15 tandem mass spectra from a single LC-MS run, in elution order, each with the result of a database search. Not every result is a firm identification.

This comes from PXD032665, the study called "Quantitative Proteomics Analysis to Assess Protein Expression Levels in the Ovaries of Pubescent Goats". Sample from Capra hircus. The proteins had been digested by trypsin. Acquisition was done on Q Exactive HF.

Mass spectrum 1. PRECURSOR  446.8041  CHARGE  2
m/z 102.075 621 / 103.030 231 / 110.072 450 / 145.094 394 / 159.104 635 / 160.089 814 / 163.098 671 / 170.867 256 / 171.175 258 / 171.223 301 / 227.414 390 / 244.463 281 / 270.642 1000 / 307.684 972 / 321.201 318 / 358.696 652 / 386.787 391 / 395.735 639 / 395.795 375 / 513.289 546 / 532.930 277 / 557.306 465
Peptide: unassigned

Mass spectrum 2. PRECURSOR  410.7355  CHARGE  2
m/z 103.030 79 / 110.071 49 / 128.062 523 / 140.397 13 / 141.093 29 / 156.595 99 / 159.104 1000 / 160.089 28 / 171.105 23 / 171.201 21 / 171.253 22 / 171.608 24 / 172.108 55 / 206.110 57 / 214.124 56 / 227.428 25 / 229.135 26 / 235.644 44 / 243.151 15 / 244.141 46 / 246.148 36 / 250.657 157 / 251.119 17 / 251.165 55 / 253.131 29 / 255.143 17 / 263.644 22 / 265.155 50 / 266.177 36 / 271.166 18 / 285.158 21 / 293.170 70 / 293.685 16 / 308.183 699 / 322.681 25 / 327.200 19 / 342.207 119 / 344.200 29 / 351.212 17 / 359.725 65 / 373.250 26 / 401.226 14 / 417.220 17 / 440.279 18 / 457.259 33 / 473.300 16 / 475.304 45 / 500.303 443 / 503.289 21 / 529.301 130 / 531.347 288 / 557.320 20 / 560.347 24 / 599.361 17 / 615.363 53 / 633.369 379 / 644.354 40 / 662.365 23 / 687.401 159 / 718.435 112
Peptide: unidentified

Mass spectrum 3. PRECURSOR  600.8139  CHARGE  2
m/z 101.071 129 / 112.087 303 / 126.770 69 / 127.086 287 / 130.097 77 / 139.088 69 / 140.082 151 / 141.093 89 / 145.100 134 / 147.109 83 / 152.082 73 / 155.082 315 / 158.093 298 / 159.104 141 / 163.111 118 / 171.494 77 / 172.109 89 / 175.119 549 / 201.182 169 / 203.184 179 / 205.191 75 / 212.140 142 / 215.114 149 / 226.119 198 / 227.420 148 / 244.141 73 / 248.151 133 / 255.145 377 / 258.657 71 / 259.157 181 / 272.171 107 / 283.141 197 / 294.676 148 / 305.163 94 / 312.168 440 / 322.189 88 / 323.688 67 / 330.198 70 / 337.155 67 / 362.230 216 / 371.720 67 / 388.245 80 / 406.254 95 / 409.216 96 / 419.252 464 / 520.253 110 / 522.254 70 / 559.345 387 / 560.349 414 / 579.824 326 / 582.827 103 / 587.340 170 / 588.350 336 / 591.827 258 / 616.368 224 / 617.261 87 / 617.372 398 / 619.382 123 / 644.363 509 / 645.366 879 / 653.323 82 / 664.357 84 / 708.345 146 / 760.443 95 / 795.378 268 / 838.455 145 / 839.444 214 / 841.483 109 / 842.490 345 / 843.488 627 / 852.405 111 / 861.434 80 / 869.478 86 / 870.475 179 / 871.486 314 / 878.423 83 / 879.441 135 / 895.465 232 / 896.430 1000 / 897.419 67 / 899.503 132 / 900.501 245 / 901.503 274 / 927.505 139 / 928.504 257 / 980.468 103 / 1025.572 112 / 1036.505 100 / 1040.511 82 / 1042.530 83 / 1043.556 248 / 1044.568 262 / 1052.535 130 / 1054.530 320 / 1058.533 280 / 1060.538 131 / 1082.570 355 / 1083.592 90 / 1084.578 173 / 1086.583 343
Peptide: (itraq8)-TSGNQSFR
Match probability: 85%
Other candidates: none of these (15%)
Formula: C43[13C]7H81N16[15N]O17
Peak assignments:
- 101.071: immonium Q
- 112.087: immonium R-17
- 158.093: y1-17
- 175.119: y1
- 305.163: y2-17
- 322.189: y2
- 406.254: b1
- 409.216: y3
- 520.253: y4-17
- 664.357: b4
- 708.345: y6
- 795.378: y7
- 861.434: b6-18
- 879.441: b6

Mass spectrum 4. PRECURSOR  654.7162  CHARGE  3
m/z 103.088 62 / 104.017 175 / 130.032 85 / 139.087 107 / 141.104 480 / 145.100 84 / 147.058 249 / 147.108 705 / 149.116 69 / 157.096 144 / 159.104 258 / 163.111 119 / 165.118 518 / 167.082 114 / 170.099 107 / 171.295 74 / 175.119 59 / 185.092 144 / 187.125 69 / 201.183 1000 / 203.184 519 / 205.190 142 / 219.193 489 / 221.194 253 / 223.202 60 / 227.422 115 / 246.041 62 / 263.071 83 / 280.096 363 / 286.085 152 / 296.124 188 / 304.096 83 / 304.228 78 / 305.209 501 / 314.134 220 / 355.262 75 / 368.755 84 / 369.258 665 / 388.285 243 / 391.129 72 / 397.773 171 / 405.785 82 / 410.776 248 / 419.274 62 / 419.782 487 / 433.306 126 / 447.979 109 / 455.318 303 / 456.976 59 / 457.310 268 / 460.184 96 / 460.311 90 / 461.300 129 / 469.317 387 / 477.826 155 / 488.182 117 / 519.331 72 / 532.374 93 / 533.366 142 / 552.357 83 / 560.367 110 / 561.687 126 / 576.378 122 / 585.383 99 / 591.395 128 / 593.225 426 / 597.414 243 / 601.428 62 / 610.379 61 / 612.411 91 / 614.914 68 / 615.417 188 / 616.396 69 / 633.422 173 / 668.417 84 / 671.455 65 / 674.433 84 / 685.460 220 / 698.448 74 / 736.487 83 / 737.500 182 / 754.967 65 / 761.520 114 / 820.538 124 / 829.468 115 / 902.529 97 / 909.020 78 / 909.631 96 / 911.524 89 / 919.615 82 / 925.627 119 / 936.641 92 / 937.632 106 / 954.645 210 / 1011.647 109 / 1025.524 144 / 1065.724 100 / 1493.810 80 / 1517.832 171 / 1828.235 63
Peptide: none found

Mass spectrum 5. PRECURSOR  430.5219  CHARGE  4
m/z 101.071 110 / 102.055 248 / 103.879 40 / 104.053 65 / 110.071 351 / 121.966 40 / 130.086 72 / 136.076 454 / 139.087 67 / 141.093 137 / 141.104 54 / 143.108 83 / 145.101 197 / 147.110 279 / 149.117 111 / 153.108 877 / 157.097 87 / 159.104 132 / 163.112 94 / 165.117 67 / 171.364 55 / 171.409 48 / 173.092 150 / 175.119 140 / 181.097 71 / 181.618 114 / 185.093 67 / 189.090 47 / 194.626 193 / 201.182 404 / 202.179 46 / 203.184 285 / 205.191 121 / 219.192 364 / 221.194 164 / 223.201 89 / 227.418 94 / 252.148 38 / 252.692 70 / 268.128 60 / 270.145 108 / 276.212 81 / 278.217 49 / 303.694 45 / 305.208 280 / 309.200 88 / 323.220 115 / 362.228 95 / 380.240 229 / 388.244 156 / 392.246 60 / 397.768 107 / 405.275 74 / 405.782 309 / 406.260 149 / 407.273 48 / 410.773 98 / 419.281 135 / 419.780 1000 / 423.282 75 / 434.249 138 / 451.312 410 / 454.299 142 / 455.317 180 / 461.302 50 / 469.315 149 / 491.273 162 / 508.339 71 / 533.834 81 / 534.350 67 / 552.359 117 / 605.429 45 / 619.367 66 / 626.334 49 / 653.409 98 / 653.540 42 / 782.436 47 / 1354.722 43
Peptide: (itraq8)-TK(itraq8)VETTK(itraq8)
Match probability: 95%
Formula: C55[13C]21H135N18[15N]3O22
Peak assignments:
- 102.055: immonium E
- 305.208: whole tag
- 406.260: b1
- 410.773: b2-18^2+
- 419.780: b2^2+
- 451.312: y1
- 469.315: b3^2+
- 533.834: b4^2+
- 534.350: y2-18
- 552.359: y2
- 653.409: y3
- 782.436: y4

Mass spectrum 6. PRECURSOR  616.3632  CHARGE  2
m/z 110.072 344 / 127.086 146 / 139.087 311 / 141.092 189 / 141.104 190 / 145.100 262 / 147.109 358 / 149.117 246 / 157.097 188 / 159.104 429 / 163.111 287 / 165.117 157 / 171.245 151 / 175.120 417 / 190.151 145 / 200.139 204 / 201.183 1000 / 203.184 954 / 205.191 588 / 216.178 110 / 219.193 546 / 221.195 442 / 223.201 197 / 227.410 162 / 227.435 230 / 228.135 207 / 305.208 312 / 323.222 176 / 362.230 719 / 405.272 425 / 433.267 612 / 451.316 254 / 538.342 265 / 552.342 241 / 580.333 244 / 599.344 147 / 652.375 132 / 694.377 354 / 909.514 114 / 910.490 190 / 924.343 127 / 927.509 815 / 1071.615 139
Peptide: no reliable match

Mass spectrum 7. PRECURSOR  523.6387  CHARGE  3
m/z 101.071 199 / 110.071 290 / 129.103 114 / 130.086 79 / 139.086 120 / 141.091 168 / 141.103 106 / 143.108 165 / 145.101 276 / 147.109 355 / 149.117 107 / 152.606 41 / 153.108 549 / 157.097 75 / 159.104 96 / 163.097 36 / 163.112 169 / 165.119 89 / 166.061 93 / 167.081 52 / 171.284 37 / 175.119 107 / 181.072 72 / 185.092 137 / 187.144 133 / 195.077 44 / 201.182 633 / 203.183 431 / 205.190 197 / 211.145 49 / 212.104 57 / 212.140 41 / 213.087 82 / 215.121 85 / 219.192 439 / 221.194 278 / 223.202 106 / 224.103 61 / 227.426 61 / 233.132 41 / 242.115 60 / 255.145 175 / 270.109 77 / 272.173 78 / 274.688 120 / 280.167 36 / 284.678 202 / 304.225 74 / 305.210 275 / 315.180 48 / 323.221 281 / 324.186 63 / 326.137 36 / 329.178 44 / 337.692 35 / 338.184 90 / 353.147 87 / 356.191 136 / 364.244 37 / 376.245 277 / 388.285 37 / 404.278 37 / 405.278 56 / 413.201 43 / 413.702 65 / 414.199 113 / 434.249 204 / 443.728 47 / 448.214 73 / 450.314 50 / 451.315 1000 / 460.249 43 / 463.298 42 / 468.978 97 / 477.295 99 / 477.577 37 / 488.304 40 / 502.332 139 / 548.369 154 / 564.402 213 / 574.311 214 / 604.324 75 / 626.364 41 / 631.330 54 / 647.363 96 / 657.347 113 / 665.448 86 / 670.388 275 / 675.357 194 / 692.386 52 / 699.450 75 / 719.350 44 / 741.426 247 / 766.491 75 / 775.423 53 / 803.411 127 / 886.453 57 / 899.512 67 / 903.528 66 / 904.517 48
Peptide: unidentified

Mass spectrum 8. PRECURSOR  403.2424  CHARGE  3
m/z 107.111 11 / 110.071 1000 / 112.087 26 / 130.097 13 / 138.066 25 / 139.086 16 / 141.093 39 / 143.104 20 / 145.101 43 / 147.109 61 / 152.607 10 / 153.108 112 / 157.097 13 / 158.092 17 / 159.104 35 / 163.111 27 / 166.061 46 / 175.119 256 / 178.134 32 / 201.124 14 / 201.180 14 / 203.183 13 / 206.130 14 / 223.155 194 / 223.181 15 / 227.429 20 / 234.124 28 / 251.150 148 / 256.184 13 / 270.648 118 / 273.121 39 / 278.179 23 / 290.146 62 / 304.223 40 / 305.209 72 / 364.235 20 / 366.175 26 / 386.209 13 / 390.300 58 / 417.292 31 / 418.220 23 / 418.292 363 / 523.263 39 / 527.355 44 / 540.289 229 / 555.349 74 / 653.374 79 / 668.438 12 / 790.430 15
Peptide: (itraq8)-IHIHIDR
Match probability: 70%
Other candidates: none of these (30%)
Peak assignments:
- 110.071: immonium H
- 112.087: immonium R-17
- 158.092: y1-17
- 175.119: y1
- 223.155: int. HI-28
- 251.150: int. HI
- 270.648: y4^2+
- 273.121: y2-17
- 278.179: b2^2+
- 290.146: y2
- 305.209: whole tag
- 364.235: int. IHI
- 366.175: int. HID
- 390.300: a1
- 418.292: b1
- 523.263: y4-17
- 527.355: a2
- 540.289: y4
- 555.349: b2
- 653.374: y5
- 668.438: b3
- 790.430: y6

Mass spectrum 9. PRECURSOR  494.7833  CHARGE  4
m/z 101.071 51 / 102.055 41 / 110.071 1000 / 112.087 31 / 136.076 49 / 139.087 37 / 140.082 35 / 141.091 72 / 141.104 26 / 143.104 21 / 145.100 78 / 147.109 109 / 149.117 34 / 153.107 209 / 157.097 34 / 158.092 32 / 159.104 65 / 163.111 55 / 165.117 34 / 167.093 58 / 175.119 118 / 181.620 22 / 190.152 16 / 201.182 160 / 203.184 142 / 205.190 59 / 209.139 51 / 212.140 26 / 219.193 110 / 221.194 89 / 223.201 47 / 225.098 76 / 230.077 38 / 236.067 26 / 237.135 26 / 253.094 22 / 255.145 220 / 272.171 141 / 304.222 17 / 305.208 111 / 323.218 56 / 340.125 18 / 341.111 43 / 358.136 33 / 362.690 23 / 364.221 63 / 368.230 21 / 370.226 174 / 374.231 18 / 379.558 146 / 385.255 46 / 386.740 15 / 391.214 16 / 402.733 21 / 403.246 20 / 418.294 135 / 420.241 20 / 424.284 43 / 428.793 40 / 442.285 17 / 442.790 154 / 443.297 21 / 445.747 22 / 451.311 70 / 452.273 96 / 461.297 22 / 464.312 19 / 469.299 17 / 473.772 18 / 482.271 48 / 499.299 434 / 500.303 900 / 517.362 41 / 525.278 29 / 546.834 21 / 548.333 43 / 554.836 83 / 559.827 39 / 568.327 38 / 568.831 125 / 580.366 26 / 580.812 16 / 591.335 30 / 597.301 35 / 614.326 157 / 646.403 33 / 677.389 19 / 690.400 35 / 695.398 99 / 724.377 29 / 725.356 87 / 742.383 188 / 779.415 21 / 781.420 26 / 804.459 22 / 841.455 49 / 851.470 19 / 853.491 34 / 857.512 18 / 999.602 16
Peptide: (itraq8)-FK(itraq8)DHVQNNLPR
Match probability: 85%
Other candidates: none of these (15%)
Formula: C74[13C]14H142N26[15N]2O23
Peak assignments:
- 101.071: immonium Q
- 110.071: immonium H
- 112.087: immonium R-17
- 158.092: y1-17
- 175.119: y1
- 209.139: int. HV-28
- 237.135: int. HV
- 255.145: y2-17
- 272.171: y2
- 305.208: whole tag
- 362.690: y6-17^2+
- 368.230: y3-17
- 379.558: b4^3+
- 385.255: y3
- 424.284: a1
- 442.790: b2^2+
- 452.273: b1
- 482.271: y4-17
- 499.299: y4
- 500.303: b3^2+
- 548.333: int. K(itraq8)D
- 559.827: b4-18^2+
- 568.831: b4^2+
- 724.377: y6-17
- 999.602: b3

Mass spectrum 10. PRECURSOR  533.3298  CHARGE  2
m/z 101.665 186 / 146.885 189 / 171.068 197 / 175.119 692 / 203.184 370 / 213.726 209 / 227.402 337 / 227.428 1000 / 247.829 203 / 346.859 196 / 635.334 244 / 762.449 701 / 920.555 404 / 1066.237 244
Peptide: not identified

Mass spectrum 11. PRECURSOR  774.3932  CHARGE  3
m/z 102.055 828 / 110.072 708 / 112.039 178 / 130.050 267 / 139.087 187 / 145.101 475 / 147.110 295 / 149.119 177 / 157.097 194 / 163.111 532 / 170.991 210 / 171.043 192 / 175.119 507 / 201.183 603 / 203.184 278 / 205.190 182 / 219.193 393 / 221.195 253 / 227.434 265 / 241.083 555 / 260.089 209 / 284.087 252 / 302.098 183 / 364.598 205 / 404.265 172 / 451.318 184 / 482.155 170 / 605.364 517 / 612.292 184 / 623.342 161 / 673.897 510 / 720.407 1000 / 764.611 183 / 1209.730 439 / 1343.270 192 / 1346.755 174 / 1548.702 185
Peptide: (ac)-SEGDSVGDSVHGK(itraq8)PSVVYR
Match probability: 90%
Formula: C92[13C]7H157N28[15N]O35
Peak assignments:
- 102.055: a1
- 110.072: immonium H
- 130.050: b1
- 157.097: int. VG
- 175.119: y1
- 241.083: b2-18
- 260.089: int. GDS
- 284.087: int. EGD-18
- 302.098: int. EGD
- 605.364: y8^2+
- 673.897: y9^2+
- 720.407: y6
- 1209.730: y8

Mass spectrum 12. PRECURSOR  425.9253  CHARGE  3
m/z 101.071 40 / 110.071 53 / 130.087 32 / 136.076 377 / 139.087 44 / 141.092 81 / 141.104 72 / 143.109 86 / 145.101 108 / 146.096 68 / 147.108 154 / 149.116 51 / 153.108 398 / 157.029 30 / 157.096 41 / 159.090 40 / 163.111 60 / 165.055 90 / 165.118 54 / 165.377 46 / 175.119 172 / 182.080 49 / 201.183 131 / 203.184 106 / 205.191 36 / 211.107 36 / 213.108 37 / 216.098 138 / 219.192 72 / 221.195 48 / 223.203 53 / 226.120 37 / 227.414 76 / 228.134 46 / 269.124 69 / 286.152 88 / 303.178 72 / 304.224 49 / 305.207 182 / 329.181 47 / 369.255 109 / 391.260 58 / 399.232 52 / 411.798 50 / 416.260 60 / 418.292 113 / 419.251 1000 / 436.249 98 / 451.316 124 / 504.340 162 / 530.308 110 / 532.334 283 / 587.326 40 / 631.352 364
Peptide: (itraq8)-NLITNLQR
Match probability: 95%
Formula: C48[13C]7H98N17[15N]O16
Peak assignments:
- 101.071: immonium Q
- 175.119: y1
- 286.152: y2-17
- 303.178: y2
- 329.181: int. ITN
- 391.260: a1
- 399.232: y3-17
- 416.260: y3
- 419.251: b1
- 504.340: a2
- 530.308: y4
- 532.334: b2
- 631.352: y5

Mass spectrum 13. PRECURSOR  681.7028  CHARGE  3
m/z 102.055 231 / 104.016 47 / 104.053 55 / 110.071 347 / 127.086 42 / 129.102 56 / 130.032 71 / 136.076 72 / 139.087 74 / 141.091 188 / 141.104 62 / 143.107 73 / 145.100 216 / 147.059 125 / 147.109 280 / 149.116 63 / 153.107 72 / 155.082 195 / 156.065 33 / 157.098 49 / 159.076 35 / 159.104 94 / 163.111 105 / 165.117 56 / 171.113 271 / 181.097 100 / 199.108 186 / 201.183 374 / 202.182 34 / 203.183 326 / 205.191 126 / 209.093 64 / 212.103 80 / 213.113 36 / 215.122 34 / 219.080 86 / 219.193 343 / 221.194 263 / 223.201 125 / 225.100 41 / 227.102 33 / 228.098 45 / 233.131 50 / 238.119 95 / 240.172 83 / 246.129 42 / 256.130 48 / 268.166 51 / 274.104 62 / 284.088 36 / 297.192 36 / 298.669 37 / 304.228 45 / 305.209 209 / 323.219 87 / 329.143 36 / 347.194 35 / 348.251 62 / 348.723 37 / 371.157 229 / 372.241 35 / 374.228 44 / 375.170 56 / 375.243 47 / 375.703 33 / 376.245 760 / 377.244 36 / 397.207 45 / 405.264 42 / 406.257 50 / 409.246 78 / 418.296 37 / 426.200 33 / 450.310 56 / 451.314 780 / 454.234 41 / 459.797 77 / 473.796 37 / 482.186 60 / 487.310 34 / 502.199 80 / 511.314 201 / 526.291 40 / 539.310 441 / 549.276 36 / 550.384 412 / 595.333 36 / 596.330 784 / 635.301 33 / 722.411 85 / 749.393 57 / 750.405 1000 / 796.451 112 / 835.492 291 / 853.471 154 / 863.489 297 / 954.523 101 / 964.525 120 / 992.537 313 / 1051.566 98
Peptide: no reliable match

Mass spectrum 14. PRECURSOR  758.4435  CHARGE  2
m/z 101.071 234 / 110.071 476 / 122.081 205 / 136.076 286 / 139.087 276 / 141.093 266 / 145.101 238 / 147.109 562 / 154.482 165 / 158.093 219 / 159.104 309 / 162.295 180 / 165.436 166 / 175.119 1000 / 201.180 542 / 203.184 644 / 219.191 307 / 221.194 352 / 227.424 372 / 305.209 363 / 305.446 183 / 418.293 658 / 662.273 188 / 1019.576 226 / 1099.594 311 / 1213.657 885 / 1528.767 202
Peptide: unassigned

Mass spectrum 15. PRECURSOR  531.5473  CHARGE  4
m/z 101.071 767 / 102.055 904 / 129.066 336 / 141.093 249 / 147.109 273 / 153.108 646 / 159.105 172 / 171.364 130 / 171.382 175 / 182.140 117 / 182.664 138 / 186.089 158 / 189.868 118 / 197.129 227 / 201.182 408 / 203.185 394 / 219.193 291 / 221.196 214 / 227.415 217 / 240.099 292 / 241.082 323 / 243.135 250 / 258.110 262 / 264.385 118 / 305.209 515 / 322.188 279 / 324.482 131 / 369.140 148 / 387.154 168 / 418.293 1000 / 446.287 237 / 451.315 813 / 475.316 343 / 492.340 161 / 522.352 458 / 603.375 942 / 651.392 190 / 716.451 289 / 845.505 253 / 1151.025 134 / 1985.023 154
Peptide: (itraq8)-IGQLEEQLEQEAK(itraq8)
Match probability: 98%
Formula: C78[13C]14H155N23[15N]2O31
Peak assignments:
- 101.071: immonium Q
- 102.055: immonium E
- 305.209: whole tag
- 418.293: b1
- 451.315: y1
- 475.316: b2
- 522.352: y2
- 603.375: b3
- 651.392: y3
- 716.451: b4
- 845.505: b5